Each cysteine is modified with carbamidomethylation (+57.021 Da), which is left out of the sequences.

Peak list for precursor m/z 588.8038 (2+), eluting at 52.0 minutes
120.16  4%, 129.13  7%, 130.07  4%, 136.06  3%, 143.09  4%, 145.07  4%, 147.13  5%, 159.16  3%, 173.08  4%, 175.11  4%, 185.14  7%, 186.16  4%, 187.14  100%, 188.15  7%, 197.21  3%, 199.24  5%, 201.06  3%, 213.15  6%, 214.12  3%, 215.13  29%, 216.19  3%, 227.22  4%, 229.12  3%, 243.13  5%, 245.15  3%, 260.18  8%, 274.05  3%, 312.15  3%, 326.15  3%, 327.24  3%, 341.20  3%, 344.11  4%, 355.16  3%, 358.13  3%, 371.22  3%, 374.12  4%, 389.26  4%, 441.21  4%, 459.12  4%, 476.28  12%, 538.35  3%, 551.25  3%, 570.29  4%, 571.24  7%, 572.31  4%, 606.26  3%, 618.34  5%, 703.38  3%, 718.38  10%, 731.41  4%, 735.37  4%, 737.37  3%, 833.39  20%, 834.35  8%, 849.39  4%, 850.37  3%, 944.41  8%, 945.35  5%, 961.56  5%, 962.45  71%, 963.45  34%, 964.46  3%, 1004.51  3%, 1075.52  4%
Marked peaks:
ion	m/z
y1 +K	147.13
y2 +L	260.18
y3 +E	389.26
y4 +S	476.28
y6 +Q(+0.98)L	718.38
y7 +D	833.39
y8 +E	962.45
y9 +L	1075.52
b2 +TL	215.13
b3 +E	344.11
b4 +D	459.12
y1-H2O	129.13
y2-NH3	243.13
y3-H2O	371.22
y8-H2O	944.41
b2-H2O	197.21
b3-H2O	326.15
b4-H2O	441.21
b5-H2O	570.29
a2	187.14
y7 isotope	834.35
y8 isotope	963.45
Proposed sequence: TLEDQ(+0.98)LSELK (low, 50%); or TLEDQ(+0.98)LSEIK (low, 50%)

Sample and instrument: organism=Homo sapiens. Sample details: material: skeletal muscle biopsy; clinical group: healthy (no neuromuscular disorder); extract: whole tissue protein lysate, tryptic digest. Peptides were generated by digestion with trypsin. For these measurements the instrument was Orbitrap Fusion Lumos and fragmentation was done by HCD. Fragments were measured at unit resolution, so match them within 0.5 m/z.